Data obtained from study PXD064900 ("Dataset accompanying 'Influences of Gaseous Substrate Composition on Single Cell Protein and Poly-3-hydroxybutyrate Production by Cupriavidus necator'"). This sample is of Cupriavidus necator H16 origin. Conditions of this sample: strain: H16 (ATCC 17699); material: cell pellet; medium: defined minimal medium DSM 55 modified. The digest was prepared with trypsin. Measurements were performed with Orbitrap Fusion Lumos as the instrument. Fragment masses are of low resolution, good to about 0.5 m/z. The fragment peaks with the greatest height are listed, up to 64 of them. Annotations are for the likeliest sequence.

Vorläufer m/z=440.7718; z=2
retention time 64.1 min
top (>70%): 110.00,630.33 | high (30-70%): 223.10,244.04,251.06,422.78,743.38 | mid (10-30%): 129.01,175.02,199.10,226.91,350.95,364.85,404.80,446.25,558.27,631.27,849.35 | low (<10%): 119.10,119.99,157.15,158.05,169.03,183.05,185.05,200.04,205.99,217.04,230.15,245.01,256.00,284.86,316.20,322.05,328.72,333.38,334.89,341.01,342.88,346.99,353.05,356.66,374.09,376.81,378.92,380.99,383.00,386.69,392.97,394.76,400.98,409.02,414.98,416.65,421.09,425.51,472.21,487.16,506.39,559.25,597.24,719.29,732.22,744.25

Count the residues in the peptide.
Length: 8 residues.

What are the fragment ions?
175.02 y1 +R, 446.25 y4 +ALS, 559.25 y5 +L, 630.33 y6 +A, 743.38 y7 +L, 251.06 b2 +HL, 322.05 b3 +A, 158.05 y1-17, 244.04 y2-18, 223.10 a2, 631.27 y6+i, 744.25 y7+i

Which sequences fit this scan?
1. HLALALSR, probability 99%

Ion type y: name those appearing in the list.
y1, y4, y5, y6 and y7.